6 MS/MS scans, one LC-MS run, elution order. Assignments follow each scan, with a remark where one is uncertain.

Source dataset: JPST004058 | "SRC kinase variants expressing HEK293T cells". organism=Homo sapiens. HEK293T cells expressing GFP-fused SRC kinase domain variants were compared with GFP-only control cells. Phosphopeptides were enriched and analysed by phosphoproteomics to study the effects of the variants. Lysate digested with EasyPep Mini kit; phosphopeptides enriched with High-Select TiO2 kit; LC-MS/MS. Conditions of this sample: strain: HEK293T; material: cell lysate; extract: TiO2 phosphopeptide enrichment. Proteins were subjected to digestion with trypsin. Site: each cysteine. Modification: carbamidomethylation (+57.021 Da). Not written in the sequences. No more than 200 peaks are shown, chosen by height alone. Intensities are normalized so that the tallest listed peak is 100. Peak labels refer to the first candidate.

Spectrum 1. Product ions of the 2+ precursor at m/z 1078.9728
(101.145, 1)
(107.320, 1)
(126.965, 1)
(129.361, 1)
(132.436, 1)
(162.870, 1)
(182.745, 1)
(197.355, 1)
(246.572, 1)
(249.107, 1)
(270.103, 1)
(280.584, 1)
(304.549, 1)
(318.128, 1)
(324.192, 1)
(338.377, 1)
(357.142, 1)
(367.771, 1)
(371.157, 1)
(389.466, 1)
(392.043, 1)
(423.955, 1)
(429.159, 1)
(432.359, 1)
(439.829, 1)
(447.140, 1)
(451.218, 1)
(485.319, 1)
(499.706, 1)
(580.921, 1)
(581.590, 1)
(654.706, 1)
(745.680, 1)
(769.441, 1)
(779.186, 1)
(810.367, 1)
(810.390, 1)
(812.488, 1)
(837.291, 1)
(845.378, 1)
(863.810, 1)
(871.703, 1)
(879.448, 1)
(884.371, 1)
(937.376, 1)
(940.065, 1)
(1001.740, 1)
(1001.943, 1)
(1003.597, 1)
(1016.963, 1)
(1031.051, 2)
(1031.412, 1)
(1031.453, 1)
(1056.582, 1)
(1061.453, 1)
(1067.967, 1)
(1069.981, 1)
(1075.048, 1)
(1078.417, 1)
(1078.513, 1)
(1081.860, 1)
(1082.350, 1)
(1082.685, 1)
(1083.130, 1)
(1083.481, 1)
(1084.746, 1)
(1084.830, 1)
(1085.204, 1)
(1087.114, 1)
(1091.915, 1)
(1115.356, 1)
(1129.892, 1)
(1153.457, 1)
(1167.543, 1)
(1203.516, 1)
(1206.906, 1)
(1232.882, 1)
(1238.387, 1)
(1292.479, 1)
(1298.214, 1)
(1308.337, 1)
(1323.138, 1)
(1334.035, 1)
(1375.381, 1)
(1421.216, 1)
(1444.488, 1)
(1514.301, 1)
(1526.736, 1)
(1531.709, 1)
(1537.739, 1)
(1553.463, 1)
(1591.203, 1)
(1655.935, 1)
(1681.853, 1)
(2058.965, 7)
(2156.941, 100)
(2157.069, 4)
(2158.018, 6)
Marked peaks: y7 810.367, y10 +EGS 1083.481, b3 +TES 318.128, b12 1203.516, p-H2O^2+ 1069.981, p 2156.941
Best match: TESVTSGPMSPEGSPSKS[Phospho]PSK (0.20); alternatively TESVTSGPMSPEGS[Phospho]PSKSPSK (0.15); alternatively TESVTSGPMS[Phospho]PEGSPSKSPSK (0.05); alternatively TESVTSGPMSPEGSPSKSPS[Phospho]K (0.05)
The doubt is over which residue is modified.

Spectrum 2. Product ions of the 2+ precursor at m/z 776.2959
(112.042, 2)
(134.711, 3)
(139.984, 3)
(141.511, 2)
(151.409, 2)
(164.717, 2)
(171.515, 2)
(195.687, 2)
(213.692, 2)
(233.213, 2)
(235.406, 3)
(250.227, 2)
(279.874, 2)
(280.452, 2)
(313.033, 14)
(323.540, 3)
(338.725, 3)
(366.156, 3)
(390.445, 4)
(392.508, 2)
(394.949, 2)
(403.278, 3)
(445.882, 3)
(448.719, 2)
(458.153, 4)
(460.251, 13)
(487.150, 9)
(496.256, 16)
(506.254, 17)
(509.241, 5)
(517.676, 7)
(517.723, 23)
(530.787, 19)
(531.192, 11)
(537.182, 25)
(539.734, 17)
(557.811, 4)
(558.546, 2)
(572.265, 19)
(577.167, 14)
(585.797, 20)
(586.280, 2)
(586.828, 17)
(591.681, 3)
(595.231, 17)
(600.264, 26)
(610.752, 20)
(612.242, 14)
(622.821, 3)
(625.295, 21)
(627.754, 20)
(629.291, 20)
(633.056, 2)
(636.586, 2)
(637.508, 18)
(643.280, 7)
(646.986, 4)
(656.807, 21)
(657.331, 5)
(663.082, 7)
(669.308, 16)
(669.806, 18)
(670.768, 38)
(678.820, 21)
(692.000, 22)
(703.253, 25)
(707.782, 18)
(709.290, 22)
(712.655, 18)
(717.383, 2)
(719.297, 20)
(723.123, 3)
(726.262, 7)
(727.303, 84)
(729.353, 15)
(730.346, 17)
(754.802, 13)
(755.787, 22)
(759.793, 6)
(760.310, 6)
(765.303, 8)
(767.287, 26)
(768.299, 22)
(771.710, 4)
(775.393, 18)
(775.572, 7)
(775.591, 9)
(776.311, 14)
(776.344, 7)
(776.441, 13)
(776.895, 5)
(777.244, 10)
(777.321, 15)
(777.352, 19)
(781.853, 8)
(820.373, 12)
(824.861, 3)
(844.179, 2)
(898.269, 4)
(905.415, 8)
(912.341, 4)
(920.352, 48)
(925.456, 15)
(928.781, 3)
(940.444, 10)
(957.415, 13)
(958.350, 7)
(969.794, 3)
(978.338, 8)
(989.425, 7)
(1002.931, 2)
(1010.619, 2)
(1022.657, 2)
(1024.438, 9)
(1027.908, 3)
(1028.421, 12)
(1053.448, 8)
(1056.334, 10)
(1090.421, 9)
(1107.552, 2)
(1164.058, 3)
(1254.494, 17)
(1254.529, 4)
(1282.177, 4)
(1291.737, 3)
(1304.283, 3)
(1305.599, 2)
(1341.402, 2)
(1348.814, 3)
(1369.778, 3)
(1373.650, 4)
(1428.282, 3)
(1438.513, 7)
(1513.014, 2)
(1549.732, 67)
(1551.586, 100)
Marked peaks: y4 496.256, y5 +E 625.295, y7 +S[Phospho]Q 920.352, y11 1438.513, b4 531.192, b8 1056.334, y9-H3PO4 1090.421, y11-H3PO4^2+ 670.768, b8-H3PO4 958.350, p-H3PO4^2+ 727.303, p-H2O^2+ 767.287, p 1551.586
Best match: LSYS[Phospho]TS[Phospho]QEFSSR (0.35); alternatively LSYS[Phospho]T[Phospho]SQEFSSR (0.25); alternatively LS[Phospho]YSTS[Phospho]QEFSSR (0.25)
The doubt is over which residue is modified.

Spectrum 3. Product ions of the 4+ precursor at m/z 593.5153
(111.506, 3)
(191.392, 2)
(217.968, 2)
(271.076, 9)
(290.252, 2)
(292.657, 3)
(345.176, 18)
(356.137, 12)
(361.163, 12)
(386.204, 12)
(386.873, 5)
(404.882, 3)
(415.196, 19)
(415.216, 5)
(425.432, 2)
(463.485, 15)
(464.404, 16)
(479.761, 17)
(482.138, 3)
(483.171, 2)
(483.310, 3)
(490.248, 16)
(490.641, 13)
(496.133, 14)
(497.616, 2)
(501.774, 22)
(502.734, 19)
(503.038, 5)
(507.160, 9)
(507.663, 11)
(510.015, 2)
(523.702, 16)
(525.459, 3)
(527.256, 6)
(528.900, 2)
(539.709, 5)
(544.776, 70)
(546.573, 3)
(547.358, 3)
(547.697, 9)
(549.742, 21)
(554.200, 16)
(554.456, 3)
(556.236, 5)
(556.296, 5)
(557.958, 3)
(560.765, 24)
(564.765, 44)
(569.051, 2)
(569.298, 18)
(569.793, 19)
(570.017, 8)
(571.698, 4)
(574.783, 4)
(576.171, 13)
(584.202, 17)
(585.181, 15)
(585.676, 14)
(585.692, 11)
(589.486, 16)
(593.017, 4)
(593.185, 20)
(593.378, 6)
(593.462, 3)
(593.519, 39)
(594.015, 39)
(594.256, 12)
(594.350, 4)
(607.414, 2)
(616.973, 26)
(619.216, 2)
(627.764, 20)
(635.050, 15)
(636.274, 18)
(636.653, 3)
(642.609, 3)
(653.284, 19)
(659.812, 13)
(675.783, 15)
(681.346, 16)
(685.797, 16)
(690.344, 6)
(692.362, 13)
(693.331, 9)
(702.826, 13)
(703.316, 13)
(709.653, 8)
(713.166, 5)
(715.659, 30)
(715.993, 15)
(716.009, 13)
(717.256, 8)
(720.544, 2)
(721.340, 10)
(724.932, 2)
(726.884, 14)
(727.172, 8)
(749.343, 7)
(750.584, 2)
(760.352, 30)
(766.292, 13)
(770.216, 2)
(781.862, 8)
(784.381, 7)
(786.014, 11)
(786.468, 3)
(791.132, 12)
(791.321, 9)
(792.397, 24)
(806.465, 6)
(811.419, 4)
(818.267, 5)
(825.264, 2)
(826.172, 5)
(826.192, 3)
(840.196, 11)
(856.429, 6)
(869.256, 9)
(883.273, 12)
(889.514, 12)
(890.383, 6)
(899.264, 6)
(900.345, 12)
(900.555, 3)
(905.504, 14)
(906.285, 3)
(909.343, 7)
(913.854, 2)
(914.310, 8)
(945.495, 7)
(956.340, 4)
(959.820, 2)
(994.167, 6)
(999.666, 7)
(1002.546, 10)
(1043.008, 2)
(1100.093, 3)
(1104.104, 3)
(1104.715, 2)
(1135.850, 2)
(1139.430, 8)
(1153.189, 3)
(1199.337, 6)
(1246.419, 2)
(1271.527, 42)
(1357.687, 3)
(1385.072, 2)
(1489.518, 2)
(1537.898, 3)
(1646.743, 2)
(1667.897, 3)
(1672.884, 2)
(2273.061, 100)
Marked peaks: y4 527.256, y6 +S[Phospho]P 791.321, y7 +V 890.383, b3 +KSE 345.176, b10 1271.527, b10^2+ 636.274, y6-H3PO4 693.331, y7-H3PO4 792.397, y9-H3PO4 1002.546, y9-H3PO4^2+ 501.774, y12-H3PO4^2+ 681.346, b10-NH3^2+ 627.764, b11-H2O^2+ 675.783, b12-H3PO4^2+ 692.362, b13-H2O^2+ 781.862, p^4+ 593.519
Best match: KSES[Phospho]PFRETEPLVS[Phospho]PHQDK (0.80); alternatively KSESPFRET[Phospho]EPLVS[Phospho]PHQDK (0.05)
The doubt is over which residue is modified.

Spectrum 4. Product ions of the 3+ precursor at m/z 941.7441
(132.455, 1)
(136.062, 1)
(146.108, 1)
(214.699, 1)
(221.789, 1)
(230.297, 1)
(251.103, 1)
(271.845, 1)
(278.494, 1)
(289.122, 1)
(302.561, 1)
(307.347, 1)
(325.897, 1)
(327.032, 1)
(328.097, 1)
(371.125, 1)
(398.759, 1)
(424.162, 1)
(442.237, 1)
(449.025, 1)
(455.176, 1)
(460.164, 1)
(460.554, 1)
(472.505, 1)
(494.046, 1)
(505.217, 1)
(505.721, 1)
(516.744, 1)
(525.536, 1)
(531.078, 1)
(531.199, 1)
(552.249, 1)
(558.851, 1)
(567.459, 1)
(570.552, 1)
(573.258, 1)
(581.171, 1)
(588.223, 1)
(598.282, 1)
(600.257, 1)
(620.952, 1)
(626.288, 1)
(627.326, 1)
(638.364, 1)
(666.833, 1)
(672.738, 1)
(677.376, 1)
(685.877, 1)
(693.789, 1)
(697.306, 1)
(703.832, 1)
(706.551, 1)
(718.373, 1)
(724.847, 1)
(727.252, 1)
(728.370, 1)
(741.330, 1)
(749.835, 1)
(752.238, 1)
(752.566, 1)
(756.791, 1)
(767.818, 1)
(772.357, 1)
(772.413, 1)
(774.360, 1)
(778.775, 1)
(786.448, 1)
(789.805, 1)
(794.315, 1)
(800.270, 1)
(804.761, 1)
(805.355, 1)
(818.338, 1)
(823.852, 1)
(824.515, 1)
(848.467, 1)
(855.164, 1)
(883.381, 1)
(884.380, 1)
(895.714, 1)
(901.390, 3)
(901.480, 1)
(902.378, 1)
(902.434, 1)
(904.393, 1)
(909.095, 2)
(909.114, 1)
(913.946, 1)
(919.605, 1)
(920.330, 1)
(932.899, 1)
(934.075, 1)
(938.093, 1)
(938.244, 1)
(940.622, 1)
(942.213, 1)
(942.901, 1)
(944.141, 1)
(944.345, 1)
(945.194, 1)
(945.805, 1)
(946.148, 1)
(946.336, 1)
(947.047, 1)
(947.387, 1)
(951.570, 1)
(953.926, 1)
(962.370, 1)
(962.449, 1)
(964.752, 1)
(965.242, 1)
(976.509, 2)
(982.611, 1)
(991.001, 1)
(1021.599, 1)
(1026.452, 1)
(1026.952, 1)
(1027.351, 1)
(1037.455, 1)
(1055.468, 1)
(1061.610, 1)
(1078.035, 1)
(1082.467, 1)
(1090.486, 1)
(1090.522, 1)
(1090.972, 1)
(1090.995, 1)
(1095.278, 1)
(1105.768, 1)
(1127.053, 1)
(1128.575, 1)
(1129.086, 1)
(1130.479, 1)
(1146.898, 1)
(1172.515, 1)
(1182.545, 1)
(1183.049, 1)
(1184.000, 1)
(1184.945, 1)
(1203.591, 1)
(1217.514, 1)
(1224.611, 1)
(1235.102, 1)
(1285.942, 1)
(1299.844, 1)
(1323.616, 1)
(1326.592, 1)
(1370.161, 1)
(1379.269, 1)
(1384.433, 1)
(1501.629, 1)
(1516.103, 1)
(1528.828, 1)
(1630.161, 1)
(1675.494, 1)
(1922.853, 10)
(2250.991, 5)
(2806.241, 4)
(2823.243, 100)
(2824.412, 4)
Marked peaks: y9^2+ 505.217, y13 1501.629, y18 1922.853, y19^2+ +E 1026.452, y20^2+ +Q 1090.486, y21 +A 2250.991, y22^2+ +L 1182.545, b5 460.164, b6 +L 573.258, b8 +AQ 772.357, b9 +E 901.390, b11 +PG 1055.468, y8-H2O 904.393, b7-H2O 626.288, b9-H2O 883.381, b9-NH3 884.380, b11-H2O 1037.455, p-H3PO4^3+ 909.095, p 2823.243, y9^2+ iso1 505.721, y19^2+ iso1 1026.952, y20^2+ iso1 1090.995, y22^2+ iso1 1183.049
Best match: ATDGDLAQEPGPGLTFEDSGNPKS[Phospho]PDK (0.50); alternatively ATDGDLAQEPGPGLTFEDS[Phospho]GNPKSPDK (0.10)
The doubt is over which residue is modified.

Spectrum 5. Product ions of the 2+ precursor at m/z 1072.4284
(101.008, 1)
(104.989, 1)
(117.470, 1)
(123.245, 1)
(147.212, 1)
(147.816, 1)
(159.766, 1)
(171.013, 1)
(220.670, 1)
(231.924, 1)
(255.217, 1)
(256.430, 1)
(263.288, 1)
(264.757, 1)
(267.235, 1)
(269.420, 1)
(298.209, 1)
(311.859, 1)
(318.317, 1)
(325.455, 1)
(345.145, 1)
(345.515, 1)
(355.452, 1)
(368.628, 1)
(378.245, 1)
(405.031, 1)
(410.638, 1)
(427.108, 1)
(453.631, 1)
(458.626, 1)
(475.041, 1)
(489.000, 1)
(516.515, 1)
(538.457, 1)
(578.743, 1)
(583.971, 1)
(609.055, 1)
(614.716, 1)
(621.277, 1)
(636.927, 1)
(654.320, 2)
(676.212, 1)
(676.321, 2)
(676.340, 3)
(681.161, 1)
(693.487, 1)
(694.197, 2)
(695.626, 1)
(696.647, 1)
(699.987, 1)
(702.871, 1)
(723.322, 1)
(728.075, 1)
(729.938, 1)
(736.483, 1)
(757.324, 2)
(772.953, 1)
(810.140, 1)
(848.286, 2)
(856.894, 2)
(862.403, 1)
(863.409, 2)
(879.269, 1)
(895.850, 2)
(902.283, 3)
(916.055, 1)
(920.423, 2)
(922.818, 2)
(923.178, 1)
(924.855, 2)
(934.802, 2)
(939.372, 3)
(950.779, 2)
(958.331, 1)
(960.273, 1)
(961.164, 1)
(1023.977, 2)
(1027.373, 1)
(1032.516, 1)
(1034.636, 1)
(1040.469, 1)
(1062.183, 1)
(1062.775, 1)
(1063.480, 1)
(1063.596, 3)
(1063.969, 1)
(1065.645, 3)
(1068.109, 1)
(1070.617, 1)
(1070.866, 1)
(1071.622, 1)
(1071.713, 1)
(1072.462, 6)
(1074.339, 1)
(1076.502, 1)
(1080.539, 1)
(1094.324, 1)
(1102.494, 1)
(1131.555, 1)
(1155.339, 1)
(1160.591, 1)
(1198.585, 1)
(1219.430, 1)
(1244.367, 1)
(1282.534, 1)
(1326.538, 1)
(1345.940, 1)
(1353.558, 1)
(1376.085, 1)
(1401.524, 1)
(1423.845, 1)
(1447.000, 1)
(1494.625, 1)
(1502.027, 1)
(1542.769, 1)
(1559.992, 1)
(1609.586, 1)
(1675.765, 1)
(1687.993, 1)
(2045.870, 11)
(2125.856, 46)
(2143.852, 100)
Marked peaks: y6 676.321, y7 +W 862.403, y9 +LG 1032.516, y15^2+ 895.850, y16^2+ +S 939.372, b7 848.286, y11-H3PO4 1198.585, b5-H2O 676.212, b9-H2O 1094.324
Best match: EHSPY[Phospho]GPS[Phospho]PLGWPSSETR (0.50); alternatively EHS[Phospho]PYGPS[Phospho]PLGWPSSETR (0.40)
The doubt is over which residue is modified.

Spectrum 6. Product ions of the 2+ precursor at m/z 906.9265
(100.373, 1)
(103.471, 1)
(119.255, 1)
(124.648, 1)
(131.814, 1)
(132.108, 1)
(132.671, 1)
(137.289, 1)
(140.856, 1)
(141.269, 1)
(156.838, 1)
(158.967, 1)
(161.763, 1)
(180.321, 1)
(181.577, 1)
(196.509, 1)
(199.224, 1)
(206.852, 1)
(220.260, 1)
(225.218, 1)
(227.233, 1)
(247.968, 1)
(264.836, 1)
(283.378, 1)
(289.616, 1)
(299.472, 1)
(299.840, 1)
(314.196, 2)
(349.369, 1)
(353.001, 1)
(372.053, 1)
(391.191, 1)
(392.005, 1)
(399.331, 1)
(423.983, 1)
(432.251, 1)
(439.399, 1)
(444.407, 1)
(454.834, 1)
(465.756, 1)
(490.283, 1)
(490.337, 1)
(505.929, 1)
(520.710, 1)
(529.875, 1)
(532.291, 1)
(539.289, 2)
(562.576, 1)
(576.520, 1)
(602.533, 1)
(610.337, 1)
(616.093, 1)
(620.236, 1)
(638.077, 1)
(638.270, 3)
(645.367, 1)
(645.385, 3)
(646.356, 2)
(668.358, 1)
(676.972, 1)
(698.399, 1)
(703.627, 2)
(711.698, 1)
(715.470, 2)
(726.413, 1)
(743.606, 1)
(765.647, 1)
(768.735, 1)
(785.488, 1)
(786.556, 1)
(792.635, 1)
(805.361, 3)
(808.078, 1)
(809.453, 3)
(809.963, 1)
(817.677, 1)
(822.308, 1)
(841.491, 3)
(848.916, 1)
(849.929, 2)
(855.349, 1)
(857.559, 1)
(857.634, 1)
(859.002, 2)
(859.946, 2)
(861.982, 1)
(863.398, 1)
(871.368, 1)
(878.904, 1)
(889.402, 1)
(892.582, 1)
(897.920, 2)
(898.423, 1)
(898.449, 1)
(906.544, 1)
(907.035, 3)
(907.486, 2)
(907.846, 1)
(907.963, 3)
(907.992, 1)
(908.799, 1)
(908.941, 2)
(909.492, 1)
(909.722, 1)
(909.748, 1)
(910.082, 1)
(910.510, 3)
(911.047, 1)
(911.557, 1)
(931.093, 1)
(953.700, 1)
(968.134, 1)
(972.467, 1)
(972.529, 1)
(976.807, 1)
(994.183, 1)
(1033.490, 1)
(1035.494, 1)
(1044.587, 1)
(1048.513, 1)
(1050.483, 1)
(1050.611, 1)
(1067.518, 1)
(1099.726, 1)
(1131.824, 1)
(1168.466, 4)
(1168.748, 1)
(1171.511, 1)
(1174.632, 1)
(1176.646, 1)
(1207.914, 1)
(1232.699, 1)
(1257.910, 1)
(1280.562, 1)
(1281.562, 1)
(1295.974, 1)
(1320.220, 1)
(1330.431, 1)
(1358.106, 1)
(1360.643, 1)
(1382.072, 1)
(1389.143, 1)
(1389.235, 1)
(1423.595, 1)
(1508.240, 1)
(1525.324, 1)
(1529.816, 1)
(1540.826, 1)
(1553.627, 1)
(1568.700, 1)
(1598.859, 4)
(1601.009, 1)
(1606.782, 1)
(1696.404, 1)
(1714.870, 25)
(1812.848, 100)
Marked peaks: y7 805.361, y10 +PVS[Phospho] 1168.466, y11 +I 1281.562, b4 532.291, b5 +I 645.367, b7 +PV 841.491, y5-H3PO4 539.289, y5-NH3 620.236, y6-H3PO4 610.337, b8-H3PO4 910.510, b12-NH3 1423.595, p-H2O^2+ 897.920, p 1812.848, p-H2O^2+ iso1 898.423
Best match: RIDFIPVS[Phospho]PAPS[Phospho]PTR (0.75); alternatively RIDFIPVS[Phospho]PAPSPT[Phospho]R (0.15)
The doubt is over which residue is modified.